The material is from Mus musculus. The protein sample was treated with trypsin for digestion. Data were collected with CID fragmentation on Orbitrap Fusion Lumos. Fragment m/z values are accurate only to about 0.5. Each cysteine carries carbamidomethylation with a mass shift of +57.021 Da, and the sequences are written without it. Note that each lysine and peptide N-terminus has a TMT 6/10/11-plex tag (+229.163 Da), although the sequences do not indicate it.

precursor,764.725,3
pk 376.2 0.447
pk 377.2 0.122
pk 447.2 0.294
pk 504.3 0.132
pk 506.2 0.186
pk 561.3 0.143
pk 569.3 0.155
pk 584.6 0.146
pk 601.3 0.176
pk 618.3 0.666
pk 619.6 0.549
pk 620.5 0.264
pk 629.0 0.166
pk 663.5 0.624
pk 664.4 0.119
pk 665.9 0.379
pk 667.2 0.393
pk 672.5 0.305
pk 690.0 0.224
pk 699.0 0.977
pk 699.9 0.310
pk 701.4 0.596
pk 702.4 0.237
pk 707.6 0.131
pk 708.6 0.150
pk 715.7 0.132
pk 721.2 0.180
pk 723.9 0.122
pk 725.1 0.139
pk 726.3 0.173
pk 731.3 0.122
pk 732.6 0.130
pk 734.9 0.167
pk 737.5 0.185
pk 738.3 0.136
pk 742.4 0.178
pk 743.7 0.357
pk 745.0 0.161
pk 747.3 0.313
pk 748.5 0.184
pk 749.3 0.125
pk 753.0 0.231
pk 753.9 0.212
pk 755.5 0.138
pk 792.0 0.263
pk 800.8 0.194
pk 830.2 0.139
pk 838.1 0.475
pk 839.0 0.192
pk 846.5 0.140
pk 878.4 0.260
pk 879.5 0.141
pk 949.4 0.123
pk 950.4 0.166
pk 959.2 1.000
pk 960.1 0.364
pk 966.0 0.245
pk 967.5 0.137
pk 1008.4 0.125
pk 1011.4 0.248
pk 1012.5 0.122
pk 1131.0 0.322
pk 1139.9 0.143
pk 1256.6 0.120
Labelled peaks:
y1 376.2
y2 447.2
y3 561.3
y4 618.3
y6 878.4
y7 949.4
b4 726.3
b7 1011.4
b10 1256.6
b10++ 629.0
b11++ 672.5
b14++ 838.1
b17++ 959.2
y4-NH3 601.3
y5-H2O 747.3
b11-H2O++ 663.5
b12-H2O++ 699.0
y13++ or b13-H2O++ 755.5
y6 13C 879.5
b7 13C 1012.5
Assignment: FDSFGDLSSASAIM[+15.9949]GNAK (99%)
Chemical formula: C94[13C]8H160N22[15N]2O33S
Calculated monoisotopic mass: 2291.1509 Da
Cleavages seen: 9 of 17
Measured neutral mass: 2291.153 Da
Peptide ends: one end was not made by the enzyme